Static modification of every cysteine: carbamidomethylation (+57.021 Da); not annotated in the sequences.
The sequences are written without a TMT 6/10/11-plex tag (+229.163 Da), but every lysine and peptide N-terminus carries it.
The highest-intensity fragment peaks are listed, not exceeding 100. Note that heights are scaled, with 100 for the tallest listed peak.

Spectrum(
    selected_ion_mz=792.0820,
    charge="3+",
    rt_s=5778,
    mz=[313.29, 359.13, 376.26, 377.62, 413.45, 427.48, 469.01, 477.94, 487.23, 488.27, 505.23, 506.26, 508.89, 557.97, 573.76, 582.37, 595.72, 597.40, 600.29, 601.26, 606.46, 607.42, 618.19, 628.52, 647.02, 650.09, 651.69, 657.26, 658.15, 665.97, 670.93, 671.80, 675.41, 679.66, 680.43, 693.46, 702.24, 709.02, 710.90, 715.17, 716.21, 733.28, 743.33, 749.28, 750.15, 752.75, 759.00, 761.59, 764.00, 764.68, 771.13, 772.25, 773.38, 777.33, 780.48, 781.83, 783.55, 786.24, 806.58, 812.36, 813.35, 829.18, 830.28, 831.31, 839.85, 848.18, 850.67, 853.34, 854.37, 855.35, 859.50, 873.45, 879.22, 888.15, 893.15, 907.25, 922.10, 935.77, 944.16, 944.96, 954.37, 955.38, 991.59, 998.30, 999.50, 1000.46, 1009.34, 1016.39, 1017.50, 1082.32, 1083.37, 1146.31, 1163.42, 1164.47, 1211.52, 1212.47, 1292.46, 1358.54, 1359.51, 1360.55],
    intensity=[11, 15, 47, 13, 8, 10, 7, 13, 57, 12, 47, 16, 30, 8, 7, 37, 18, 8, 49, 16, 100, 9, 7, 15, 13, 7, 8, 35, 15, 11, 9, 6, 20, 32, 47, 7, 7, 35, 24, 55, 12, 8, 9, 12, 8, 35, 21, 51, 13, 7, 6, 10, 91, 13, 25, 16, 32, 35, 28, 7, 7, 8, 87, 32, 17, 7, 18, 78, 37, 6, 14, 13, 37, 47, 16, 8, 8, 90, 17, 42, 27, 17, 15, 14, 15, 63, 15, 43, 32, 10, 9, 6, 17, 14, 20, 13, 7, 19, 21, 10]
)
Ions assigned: y1 376.26; y2 505.23; y3 618.19; y4 715.17; y6 1016.39; y6^2+ 508.89; y7 1163.42; y8 1292.46; y8^2+ 647.02; y9^2+ 710.90; y10^2+ 761.59; y12^2+ 859.50; y13^2+ 888.15; y14^2+ 944.96; b1 359.13; b2 487.23; b3 600.29; b4 657.26; b6 853.34; b7 954.37; b8 1082.32; b9 1211.52; b9^2+ 606.46; b10 1358.54; b10^2+ 679.66; b11^2+ 773.38; b13^2+ 879.22; b14^2+ 935.77; b15^2+ 1000.46; y5-H2O 812.36; y7-NH3 1146.31; b2-H2O 469.01; b9-H2O^2+ 597.40; b10-H2O^2+ 670.93; b11-H2O^2+ 764.00; y7^2+ or b3-H2O 582.37; y5 or b12^2+ 830.28; precursor-H2O^3+ 786.24; b2 13C 488.27; y2 13C 506.26; b3 13C 601.26; b4 13C 658.15; y4 13C 716.21; b6 13C 854.37; b7 13C 955.38; y6 13C 1017.50; y7 13C 1164.47; b9 13C 1212.47; b10 13C 1359.51
Potential peptides:
1) EQLGPVTQEFWDN(-nh3)LEK [0.75]

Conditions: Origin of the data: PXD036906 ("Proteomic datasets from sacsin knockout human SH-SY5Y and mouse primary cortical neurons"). Sample organism: Mus musculus. Digestion enzyme: trypsin. Ion dissociation was performed by CID. Expect fragment mass errors of up to 0.5 m/z.